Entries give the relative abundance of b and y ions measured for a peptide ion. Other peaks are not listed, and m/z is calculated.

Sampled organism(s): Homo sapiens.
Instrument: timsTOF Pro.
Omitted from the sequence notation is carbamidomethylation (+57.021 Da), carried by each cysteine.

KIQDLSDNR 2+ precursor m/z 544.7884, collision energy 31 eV
289.162	56	y2
485.272	84	b4
491.221	98	y4
598.356	74	b5
604.305	54	y5
719.332	100	y6
800.415	45	b7
847.390	33	y7
914.458	9	b8
960.474	43	y8

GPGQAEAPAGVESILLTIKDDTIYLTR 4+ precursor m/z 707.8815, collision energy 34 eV
389.251	40	y3
411.199	89	b5
540.241	62	b6
552.314	93	y4
611.278	100	b7
665.398	44	y5
669.867	87	y11^2
708.331	53	b8
726.409	88	y12^2
782.951	34	y13^2
836.390	97	b10
839.493	48	y14^2
947.530	51	y16^2
1025.575	96	y18^2
1124.595	91	y9
1237.679	9	y10

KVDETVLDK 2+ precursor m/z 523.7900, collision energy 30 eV
228.171	81	b2
343.198	25	b3
375.224	100	y3
472.240	50	b4
573.288	55	b5
575.340	21	y5
672.356	32	b6
785.440	66	b7
819.409	46	y7
918.478	26	y8

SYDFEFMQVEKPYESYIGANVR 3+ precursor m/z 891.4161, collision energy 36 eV
366.130	55	b3
459.267	42	y4
513.198	82	b4
516.289	56	y5
586.291	56	y10^2
629.373	100	y6
634.817	47	y11^2
642.241	98	b5
698.865	40	y12^2
751.337	51	b12^2
763.386	68	y13^2
789.309	73	b6
792.436	43	y7
812.920	44	y14^2
876.949	69	y15^2
879.468	10	y8
897.390	62	b14^2
920.349	6	b7
942.470	56	y16^2
1008.511	42	y9
1016.004	53	y17^2
1022.438	43	b16^2
1048.408	37	b8
1080.525	40	y18^2
1147.476	13	b9
1154.059	45	y19^2
1171.574	22	y10
1211.573	84	y20^2
1268.627	16	y11
1276.519	26	b10
1396.722	31	y12
1525.765	14	y13